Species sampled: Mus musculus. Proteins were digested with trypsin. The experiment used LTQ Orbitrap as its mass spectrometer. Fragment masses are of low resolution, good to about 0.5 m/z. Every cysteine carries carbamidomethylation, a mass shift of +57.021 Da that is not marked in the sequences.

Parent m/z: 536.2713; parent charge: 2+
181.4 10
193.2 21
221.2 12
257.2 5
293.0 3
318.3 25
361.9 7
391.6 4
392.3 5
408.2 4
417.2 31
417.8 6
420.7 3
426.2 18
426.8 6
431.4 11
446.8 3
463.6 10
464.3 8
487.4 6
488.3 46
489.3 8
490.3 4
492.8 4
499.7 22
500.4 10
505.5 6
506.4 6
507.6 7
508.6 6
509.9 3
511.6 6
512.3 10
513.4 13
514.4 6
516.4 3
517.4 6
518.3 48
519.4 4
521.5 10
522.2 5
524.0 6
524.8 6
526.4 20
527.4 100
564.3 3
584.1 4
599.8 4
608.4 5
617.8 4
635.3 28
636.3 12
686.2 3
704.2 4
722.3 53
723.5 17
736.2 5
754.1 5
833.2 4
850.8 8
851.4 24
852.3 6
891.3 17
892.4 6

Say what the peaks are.
181.4 y1+ +R[Label:13C(6)], 431.4 y3+ +IH, 488.3 y4+ +G, 635.3 y5+ +F, 722.3 y6+ +S, 851.4 y7+ +E, 426.2 y7++, 221.2 b2+ +GY, 584.1 b5+ +ESF, 891.3 b8+ +GIH, 417.2 y7-H2O++, 193.2 a2+, 318.3 y2+ or y5++, 527.4 prec-H2O++, 489.3 y4+ isotope, 636.3 y5+ isotope, 723.5 y6+ isotope, 852.3 y7+ isotope, 892.4 b8+ isotope

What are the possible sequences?
  GYESFGIHR[Label:13C(6)] - 0.99

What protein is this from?
1,4-alpha-glucan-branching enzyme (Gbe1, Q9D6Y9), residues 72 to 80 (shared; other genes: 2).